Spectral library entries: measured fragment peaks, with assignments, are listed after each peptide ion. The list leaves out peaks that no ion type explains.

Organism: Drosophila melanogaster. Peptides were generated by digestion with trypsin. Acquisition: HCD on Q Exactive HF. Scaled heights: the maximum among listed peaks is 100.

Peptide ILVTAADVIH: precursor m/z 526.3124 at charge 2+
110.072 25 immonium H
156.077 69 y1
199.181 100 a2
227.175 76 b2
251.150 6 y2-H2O
258.108 8 internal-AAD
269.161 32 y2
286.139 7 internal-ADV
357.177 12 internal-AADV
359.157 18 internal-TAAD
368.229 8 y3
483.257 7 y4
554.293 15 y5
625.332 13 y6
726.377 24 y7
825.448 14 y8
Match probability: 99%

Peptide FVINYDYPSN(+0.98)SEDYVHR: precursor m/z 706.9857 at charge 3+
102.055 10 immonium E
110.072 19 immonium H
120.081 100 immonium F
136.076 71 immonium Y
157.097 8 internal-PS-CO
175.119 28 y1
185.092 11 internal-PS
200.139 8 internal-IN-CO
219.149 61 a2
228.134 24 internal-IN
247.144 32 b2
250.118 9 internal-NY-CO
278.113 18 internal-NY
312.178 9 y2
393.141 17 internal-NYD
411.249 7 y3
506.222 5 internal-INYD
574.310 20 y4
602.765 19 y10++
689.335 10 y5
905.412 20 y7
1020.438 19 y8
1107.472 17 y9
1204.524 29 y10
Match probability: 99%

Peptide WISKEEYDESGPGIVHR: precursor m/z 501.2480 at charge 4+
102.055 53 immonium E
110.072 46 immonium H
136.076 66 immonium Y
159.092 67 immonium W
175.119 100 y1
272.176 41 a2
312.178 43 y2
339.705 51 y6++
368.216 12 y7++
411.246 74 y3
524.330 25 y4
581.349 51 y5
678.403 35 y6
822.462 20 y8
Match probability: 99%